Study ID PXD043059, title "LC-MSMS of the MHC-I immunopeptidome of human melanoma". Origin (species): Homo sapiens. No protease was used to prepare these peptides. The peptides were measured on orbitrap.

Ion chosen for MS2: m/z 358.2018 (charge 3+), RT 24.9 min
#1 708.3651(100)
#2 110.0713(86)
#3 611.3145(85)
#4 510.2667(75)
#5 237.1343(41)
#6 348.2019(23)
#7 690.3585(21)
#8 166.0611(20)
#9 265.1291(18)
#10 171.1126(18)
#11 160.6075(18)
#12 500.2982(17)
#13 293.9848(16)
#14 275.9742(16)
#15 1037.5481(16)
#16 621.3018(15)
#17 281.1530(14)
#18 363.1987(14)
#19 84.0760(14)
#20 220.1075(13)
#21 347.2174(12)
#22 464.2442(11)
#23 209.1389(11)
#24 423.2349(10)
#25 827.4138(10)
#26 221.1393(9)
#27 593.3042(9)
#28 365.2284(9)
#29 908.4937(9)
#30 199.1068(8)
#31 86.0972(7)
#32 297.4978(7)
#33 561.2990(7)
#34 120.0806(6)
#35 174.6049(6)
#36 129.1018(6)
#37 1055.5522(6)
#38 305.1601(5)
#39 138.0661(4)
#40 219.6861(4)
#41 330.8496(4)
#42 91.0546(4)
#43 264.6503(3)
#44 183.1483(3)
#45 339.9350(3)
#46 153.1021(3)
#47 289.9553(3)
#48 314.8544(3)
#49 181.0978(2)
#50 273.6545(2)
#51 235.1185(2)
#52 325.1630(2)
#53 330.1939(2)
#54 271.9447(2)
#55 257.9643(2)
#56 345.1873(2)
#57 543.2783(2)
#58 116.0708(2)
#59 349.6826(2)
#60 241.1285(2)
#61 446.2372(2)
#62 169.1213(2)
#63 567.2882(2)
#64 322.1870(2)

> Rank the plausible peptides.
KVHPTSTRF
Confidence: 99%
Close rivals: none found

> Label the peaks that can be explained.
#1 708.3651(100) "y6"
#2 110.0713(86) "imm(H)"
#3 611.3145(85) "y5"
#4 510.2667(75) "y4"
#5 237.1343(41) "internal VH"
#6 348.2019(23) "b3-NH3"
#7 690.3585(21) "y6-H2O"
#8 166.0611(20) "?"
#9 265.1291(18) "?"
#10 171.1126(18) "internal PT-CO"
#11 160.6075(18) "?"
#12 500.2982(17) "?"
#13 293.9848(16) "?"
#14 275.9742(16) "?"
#15 1037.5481(16) "?"
#16 621.3018(15) "?"
#17 281.1530(14) "?"
#18 363.1987(14) "?"
#19 84.0760(14) "?"
#20 220.1075(13) "?"
#21 347.2174(12) "b3-H2O"
#22 464.2442(11) "?"
#23 209.1389(11) "internal VH-CO"
#24 423.2349(10) "y3"
#25 827.4138(10) "y7-H2O"
#26 221.1393(9) "?"
#27 593.3042(9) "y5-H2O"
#28 365.2284(9) "b3"
#29 908.4937(9) "?"
#30 199.1068(8) "internal PT"
#31 86.0972(7) "?"
#32 297.4978(7) "?"
#33 561.2990(7) "?"
#34 120.0806(6) "imm(F)"
#35 174.6049(6) "b3-NH3²⁺"
#36 129.1018(6) "?"
#37 1055.5522(6) "?"
#38 305.1601(5) "y2-NH3"
#39 138.0661(4) "?"
#40 219.6861(4) "?"
#41 330.8496(4) "?"
#42 91.0546(4) "?"
#43 264.6503(3) "?"
#44 183.1483(3) "?"
#45 339.9350(3) "?"
#46 153.1021(3) "?"
#47 289.9553(3) "?"
#48 314.8544(3) "?"
#49 181.0978(2) "internal PT-H2O"
#50 273.6545(2) "b5-NH3²⁺"
#51 235.1185(2) "internal HP"
#52 325.1630(2) "?"
#53 330.1939(2) "?"
#54 271.9447(2) "?"
#55 257.9643(2) "?"
#56 345.1873(2) "internal STR"
#57 543.2783(2) "?"
#58 116.0708(2) "?"
#59 349.6826(2) "?"
#60 241.1285(2) "?"
#61 446.2372(2) "internal TSTR"
#62 169.1213(2) "?"
#63 567.2882(2) "?"
#64 322.1870(2) "y2"

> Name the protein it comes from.
Inositol-3-phosphate synthase 1 (ISYNA1, Q9NPH2), residues 40 to 48.

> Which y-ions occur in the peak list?
y2, y3, y4, y5 and y6.

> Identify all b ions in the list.
b3.